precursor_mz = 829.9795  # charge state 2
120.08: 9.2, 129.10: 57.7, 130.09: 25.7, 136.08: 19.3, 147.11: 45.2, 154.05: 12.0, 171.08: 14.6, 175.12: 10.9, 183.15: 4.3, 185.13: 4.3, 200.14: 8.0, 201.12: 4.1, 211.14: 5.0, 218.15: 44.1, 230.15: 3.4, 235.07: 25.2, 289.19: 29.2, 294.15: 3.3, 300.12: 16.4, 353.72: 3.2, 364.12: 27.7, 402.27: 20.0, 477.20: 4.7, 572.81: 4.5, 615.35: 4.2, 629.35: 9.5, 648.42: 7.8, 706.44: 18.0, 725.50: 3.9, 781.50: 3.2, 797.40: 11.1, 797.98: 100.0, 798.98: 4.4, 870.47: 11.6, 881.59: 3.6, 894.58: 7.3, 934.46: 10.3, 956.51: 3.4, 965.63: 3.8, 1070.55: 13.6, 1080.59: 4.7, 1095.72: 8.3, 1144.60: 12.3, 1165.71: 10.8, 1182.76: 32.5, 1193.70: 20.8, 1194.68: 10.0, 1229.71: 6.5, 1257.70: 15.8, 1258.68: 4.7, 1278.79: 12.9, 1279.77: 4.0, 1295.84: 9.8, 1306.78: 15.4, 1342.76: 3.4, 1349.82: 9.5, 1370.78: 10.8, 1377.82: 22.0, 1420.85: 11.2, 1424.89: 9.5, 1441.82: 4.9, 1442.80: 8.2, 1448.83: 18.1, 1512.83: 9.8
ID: SM(+15.99)ELSTLRPLILAAK
Match confidence: confident
Monoisotopic mass: 1657.9437 Da
Precursor error: +0.5 ppm
Matched intensity: 70%
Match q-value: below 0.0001
Source protein: non-specific serine/threonine protein kinase (DPMN_004239, A0A9D4MPZ4)
Location: 467-481
Organism: Dreissena polymorpha
Order not fixed by the main ion series: S1-M2, T6-L7, P9-L10
Fragment matches:
147.11	y1 +K
218.15	y2 +A
289.19	y3 +A
402.27	y4 +L
725.50	y7 +PLI
881.59	y8 +R
1095.72	y10 +TL
1182.76	y11 +S
1295.84	y12 +L
648.42	y12^2+
1424.89	y13 +E
235.07	b2 +SM(+15.99)
364.12	b3 +E
477.20	b4 +L
934.46	b8
1144.60	b10 +PL
572.81	b10^2+
1257.70	b11 +I
629.35	b11^2+
1370.78	b12 +L
1441.82	b13 +A
1512.83	b14 +A
129.10	y1-18
130.09	y1-17
200.14	y2-18
201.12	y2-17
1165.71	y11-17
171.08	b2-64
300.12	b3-64
870.47	b8-64
1306.78	b12-64
797.98	parent-64^2+
183.15	internal PL-28
185.13	internal LA
211.14	internal PL

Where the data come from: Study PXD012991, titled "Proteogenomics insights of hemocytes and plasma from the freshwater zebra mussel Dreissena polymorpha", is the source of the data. Sample species: Dreissena polymorpha. Proteins were digested with trypsin. Recorded on Q Exactive.